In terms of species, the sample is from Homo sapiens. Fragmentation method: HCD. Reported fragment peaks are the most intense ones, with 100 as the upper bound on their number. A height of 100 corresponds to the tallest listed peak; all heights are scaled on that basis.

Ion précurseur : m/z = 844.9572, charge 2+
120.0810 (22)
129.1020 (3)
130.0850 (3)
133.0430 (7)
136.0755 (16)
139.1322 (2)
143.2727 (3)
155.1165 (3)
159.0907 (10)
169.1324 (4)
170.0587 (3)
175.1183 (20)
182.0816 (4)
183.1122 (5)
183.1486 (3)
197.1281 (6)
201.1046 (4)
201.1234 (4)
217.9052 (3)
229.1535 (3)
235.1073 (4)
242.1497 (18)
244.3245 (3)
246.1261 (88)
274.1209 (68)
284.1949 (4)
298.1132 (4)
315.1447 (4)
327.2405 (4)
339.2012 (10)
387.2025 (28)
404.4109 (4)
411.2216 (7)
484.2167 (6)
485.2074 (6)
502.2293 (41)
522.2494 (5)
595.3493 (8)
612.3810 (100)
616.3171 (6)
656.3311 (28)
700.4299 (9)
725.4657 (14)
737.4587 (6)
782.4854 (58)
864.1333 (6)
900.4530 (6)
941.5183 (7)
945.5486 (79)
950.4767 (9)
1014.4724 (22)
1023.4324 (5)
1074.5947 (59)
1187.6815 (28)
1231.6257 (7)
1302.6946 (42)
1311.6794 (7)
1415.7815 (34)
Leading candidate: C[Carbamidomethyl]LLDLEYGLPIQVR (very high, 99%)
Molecular formula: C76H125N19O22S; Share of listed intensity explained: 74%; From protein: Pre-mRNA-splicing factor RBM22 (RBM22, Q9NW64); Organism: Homo sapiens; Precursor neutral mass: 1687.900 Da; Order taken from the database: C1-L2, P10-V13
Marked peaks:
mz,ion
612.3810,y5
246.1261,a2
945.5486,y8
274.1209,b2
1074.5947,y9
782.4854,y7
1302.6946,y11
502.2293,b4
1415.7815,y12
1187.6815,y10
387.2025,b3
175.1183,y1
242.1497,internal IQ
136.0755,imm(Y)
725.4657,y6
339.2012,internal PIQ
595.3493,y5-17
133.0430,a1
484.2167,b4-18